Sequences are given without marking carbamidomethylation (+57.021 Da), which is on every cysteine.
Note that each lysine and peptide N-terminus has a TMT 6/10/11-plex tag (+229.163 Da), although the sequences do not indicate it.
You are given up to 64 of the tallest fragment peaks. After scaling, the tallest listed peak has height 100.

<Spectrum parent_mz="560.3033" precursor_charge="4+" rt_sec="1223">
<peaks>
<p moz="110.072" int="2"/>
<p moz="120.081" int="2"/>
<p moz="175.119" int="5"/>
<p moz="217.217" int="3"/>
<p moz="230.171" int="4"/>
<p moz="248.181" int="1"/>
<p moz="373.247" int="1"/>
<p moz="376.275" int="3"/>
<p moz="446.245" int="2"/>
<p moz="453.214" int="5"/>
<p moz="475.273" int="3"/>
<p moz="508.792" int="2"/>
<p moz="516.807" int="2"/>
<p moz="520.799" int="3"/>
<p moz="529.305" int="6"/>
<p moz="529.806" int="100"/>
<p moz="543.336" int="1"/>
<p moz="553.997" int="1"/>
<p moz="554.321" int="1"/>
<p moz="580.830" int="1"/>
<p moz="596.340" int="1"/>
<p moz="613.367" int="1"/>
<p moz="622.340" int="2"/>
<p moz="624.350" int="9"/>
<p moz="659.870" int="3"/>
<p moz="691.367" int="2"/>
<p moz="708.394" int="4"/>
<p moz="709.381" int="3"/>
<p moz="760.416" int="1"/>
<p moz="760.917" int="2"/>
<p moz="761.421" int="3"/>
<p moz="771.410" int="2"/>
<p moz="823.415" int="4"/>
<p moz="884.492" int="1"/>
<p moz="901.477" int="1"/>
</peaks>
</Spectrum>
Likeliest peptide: STGFSNPASQSTSQRPK (0.99)
Calculated monoisotopic mass: 2237.1806 Da; Precursor mass error: +1.6 ppm; Share of listed intensity explained: 22%; Bond coverage: 9 of 16; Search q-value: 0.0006; Precursor neutral mass: 2237.184 Da; Stretches of unproven order: S1-G3, S11-P16
Identified fragments: imm F = 120.081, whole tag = 230.171, y1 = 376.275, b3 = 475.273, y7++ = 516.807, y8++ = 580.830, b4 = 622.340, y9++ = 624.350, y10++ = 659.870, b5-H2O = 691.367, y11++ = 708.394, b5 = 709.381, b6 = 823.415

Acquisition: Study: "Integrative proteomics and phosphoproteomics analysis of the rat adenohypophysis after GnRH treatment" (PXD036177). Sample source (organism): Rattus norvegicus. Conditions of this sample: material: adenohypophysis; multiplexed conditions: negative control and GnRH (gonadorelin) treated. The protease here was trypsin. Data were collected with HCD fragmentation on Q Exactive HF.